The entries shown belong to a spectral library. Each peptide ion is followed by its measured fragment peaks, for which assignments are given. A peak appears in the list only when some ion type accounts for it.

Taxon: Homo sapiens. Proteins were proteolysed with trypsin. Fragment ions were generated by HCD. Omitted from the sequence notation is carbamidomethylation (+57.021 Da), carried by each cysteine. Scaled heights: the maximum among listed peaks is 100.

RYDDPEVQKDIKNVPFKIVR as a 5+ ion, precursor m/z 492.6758
101.071	7	imm. Q
102.055	22	imm. E
120.081	30	imm. F
136.076	18	imm. Y
175.119	14	y(1)
199.108	8	internal PE-CO
227.103	12	internal PE
228.134	7	internal VQ
274.187	7	y(2)
320.172	7	b(2)
380.247	26	y(6)++
387.272	20	y(3)
405.264	23	y(10)+++
435.198	28	b(3)
478.295	14	y(8)-NH3++
486.804	9	y(8)++
515.366	14	y(4)
550.226	100	b(4)
550.852	19	y(9)++
562.014	11	y(14)+++
623.791	11	b(10)++
647.276	10	b(5)
662.435	10	y(5)
664.906	6	y(11)++
728.953	10	y(12)++
759.487	45	y(6)
776.319	12	b(6)
972.594	7	y(8)
How sure: confident, 99%

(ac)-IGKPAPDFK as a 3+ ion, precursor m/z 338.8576
120.080	21	imm. F
128.106	100	a(1)
129.102	77	y(1)-H2O
130.086	13	y(1)-NH3
141.102	8	internal PA-CO
147.112	20	y(1)
169.096	16	internal PA
171.113	5	b(3)++
186.123	22	internal GK
195.112	18	b(2)-H2O
213.086	22	internal PD
213.123	6	b(2)
253.633	18	y(4)++
276.168	6	y(2)-H2O
294.180	52	y(2)
341.217	4	b(3)
360.155	7	internal PDF
361.194	5	b(7)++
381.174	12	internal PAPD
409.207	13	y(3)
430.238	4	y(8)++
438.270	3	b(4)
506.258	53	y(4)
577.292	11	y(5)
674.348	40	y(6)
How sure: confident, 99%